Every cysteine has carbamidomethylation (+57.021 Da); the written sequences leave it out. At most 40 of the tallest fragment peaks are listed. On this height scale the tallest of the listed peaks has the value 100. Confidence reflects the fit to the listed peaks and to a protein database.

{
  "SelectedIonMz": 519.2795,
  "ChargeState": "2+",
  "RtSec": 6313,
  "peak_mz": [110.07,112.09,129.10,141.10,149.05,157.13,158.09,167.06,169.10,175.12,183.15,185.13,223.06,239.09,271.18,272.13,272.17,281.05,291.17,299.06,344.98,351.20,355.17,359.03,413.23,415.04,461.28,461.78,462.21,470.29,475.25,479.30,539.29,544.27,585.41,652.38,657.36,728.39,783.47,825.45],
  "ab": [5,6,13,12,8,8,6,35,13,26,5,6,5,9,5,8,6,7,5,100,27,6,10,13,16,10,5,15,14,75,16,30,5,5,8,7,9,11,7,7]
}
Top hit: RDT(+79.97)ALLLR, very high, 99%
Modified residues: phosphorylation on T3
Molecular formula: C41H77N14O15P
Mass error: +1.4 ppm
Backbone bonds with an ion: 3 of 7
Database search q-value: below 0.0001
Protein: Hormone-sensitive lipase (LIPE, Q05469)
Residues: 811-818
Measured neutral mass: 1036.544 Da
Residues the ladder does not order: R1-D2, A4-L7
Assignments: 175.12 [y1] | 585.41 [y5] | 272.13 [b2] | 158.09 [y1-NH3] | 271.18 [y2-NH3] | 783.47 [y7-H3PO4] | 355.17 [b3-H3PO4] | 539.29 [b5-H3PO4] | 652.38 [b6-H3PO4] | 470.29 [precursor-H3PO4(2+)] | 112.09 [imm R-NH3]

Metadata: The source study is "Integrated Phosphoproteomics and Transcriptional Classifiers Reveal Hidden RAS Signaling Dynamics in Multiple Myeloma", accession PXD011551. Sample species: Homo sapiens. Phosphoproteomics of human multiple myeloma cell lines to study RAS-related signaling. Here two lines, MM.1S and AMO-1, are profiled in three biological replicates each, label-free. Sample conditions: health: multiple myeloma; strain: AMO-1; extract: phosphopeptide enrichment (Fe3+-IMAC). Digestion protease: trypsin. Spectra were acquired by HCD fragmentation; the instrument was Q Exactive Plus.